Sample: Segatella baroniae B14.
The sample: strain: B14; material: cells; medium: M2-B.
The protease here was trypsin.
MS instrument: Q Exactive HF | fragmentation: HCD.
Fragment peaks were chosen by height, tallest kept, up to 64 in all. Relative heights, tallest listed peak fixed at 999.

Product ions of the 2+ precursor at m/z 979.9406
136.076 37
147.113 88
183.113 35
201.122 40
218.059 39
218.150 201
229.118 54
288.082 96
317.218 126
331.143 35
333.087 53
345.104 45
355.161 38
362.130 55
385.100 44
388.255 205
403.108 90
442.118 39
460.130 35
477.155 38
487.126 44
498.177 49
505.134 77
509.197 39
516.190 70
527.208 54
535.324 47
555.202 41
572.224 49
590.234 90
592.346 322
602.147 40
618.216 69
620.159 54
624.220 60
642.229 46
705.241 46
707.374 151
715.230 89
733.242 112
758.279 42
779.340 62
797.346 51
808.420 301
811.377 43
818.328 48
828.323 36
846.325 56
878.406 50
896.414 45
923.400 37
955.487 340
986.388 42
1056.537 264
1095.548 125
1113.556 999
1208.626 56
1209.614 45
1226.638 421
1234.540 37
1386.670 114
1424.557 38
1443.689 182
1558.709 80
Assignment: LDN(+0.98)GDGC(+57.02)LGTFTDGFAVAK - 95%
Calculated monoisotopic mass: 1957.8728 Da
Explained intensity: 80%
Bonds covered: 17 of 18
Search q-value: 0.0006
From protein: Outer membrane protein (PBR_0331, D8DXY2)
Residues: 378-396
Measured neutral mass: 1957.867 Da
Assigned peaks: y1+ = 147.11, a2+ = 201.12, int GC(+57.02) = 218.06, y2+ = 218.15, b2+ = 229.12, int DN(+0.98)G = 288.08, y3+ = 317.22, int GC(+57.02)L = 331.14, int DGC(+57.02) = 333.09, int N(+0.98)GDG = 345.10, y4+ = 388.26, int DN(+0.98)GD = 403.11, b5-H2O+ = 498.18, b5+ = 516.19, y5+ = 535.32, b6-H2O+ = 555.20, y6+ = 592.35, y7+ = 707.37, b7-H2O+ = 715.23, b7+ = 733.24, y8+ = 808.42, a8+ = 818.33, b8-H2O+ = 828.32, b8+ = 846.33, y18++ = 923.40, y9+ = 955.49, b10-H2O+ = 986.39, y10+ = 1056.54, y11-H2O+ = 1095.55, y11+ = 1113.56, y12-H2O+ = 1208.63, y12-NH3+ = 1209.61, y12+ = 1226.64, y13+ = 1386.67, b14+ = 1424.56, y14+ = 1443.69, y15+ = 1558.71